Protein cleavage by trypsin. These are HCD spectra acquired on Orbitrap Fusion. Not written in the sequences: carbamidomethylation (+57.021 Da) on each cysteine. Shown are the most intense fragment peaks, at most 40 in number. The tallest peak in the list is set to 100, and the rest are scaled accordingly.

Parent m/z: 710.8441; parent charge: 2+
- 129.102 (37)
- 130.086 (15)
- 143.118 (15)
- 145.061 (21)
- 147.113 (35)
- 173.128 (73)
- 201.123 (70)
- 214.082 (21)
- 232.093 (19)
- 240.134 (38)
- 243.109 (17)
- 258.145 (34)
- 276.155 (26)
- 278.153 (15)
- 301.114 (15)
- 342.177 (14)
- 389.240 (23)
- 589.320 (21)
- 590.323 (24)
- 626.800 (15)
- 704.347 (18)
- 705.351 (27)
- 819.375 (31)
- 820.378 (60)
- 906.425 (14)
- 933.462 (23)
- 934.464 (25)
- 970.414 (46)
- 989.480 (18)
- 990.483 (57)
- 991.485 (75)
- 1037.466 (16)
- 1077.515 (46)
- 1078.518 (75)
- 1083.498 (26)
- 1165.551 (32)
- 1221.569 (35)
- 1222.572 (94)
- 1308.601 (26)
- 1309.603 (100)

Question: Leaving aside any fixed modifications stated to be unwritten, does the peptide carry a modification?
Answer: Nope.

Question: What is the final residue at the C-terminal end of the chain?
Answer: It is lysine (K).

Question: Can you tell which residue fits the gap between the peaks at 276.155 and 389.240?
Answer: Observed difference: 113.085. Matching residue: leucine or isoleucine (L/I). Residue mass: 113.084.

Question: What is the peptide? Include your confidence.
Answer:
1. ISGSSGLDDAEIEK (99%)

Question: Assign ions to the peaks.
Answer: 129.10: y1-H2O; 130.09: y1-NH3; 147.11: y1; 173.13: a2; 201.12: b2; 214.08: internal-SGS-H2O; 232.09: internal-SGS; 240.13: b3-H2O; 258.15: b3; 276.16: y2; 389.24: y3; 589.32: y5; 704.35: y6; 819.38: y7; 989.48: y9

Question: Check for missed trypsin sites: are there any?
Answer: No missed sites.